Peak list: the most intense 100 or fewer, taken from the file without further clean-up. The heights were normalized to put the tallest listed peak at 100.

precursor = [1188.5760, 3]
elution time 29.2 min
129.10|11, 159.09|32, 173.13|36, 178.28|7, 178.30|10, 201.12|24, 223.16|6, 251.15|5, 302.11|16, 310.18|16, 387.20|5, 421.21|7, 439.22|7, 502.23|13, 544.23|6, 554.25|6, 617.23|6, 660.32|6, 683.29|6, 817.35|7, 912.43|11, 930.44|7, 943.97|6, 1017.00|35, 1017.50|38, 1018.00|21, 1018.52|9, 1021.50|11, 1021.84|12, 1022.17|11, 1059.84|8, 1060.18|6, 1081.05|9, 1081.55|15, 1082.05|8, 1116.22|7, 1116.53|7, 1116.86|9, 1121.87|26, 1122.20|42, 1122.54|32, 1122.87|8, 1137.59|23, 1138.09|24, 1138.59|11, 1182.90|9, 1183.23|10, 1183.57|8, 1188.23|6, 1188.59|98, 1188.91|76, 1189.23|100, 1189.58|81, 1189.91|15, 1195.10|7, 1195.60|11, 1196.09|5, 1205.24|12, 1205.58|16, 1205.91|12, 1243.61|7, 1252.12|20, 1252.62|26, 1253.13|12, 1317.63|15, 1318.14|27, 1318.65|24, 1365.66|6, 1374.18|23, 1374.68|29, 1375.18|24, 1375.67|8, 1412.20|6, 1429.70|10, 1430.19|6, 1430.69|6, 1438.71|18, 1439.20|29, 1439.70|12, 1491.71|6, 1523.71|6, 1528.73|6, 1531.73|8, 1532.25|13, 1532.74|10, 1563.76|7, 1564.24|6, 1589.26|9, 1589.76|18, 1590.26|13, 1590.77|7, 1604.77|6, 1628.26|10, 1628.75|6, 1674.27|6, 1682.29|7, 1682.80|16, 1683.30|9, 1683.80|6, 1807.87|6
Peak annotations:
mz,ion
129.10,y1-H2O
159.09,imm W
173.13,a2
201.12,b2
302.11,int WD
310.18,y2
387.20,b3
421.21,y3-H2O
439.22,y3
502.23,b4
554.25,y4
617.23,int WDWE
683.29,y5
817.35,b6
912.43,b7-H2O
930.44,b7
1017.00,y16++
1017.50,y16++ iso1
1018.00,y16++ iso2
1059.84,y25+++
1060.18,y25+++ iso1
1081.05,y17++
1081.55,y17++ iso1
1082.05,y17++ iso2
1121.87,y26+++
1122.20,y26+++ iso1
1122.54,y26+++ iso2
1122.87,y26+++ iso3
1137.59,y18++
1138.09,y18++ iso1
1138.59,y18++ iso2
1182.90,prec-NH3+++
1183.23,prec-NH3+++ iso1
1183.57,prec-NH3+++ iso2
1195.10,y19++
1195.60,y19++ iso1
1243.61,y20-NH3++
1252.12,y20++
1252.62,y20++ iso1
1253.13,y20++ iso2
1317.63,y21++
1318.14,y21++ iso1
1318.65,y21++ iso2
1365.66,y22-NH3++
1374.18,y22++
1374.68,y22++ iso1
1375.18,y22++ iso2
1375.67,y22++ iso3
1429.70,y23-H2O++
1430.19,y23-H2O++ iso1
1430.69,y23-H2O++ iso2
1438.71,y23++
1439.20,y23++ iso1
1439.70,y23++ iso2
1491.71,y12-NH3
1531.73,b12
1589.26,y25++
1589.76,y25++ iso1
1590.26,y25++ iso2
1590.77,y25++ iso3
1682.29,y26++
1682.80,y26++ iso1
1683.30,y26++ iso2
1683.80,y26++ iso3
Candidate: TVWDWELMNDIKPIWQRPSKEVEEDEYK
Conf.: very strong
Lower-ranked matches: none found
Modified residues: none
Calculated mass: 3562.7079 Da
Precursor mass error: -0.5 ppm
Intensity explained: 61%
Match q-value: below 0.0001
Protein: Endoplasmin (Hsp90b1, P08113)
Observed mass: 3562.706 Da
Residues whose order the peaks leave open: T1-V2, P13-E23, Y27-K28

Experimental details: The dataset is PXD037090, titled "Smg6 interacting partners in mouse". Origin (species): Mus musculus. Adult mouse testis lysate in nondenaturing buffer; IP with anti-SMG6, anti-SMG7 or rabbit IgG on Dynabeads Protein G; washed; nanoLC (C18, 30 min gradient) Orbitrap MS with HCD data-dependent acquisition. Sample details: material: chromatoid body from testis; genotype: Smg6 germ-cell conditional knockout (Ngn3-Cre); extract: DDX4 immunoprecipitation (chromatoid body isolation). Digestion: trypsin. Acquisition: HCD on LTQ Orbitrap Elite.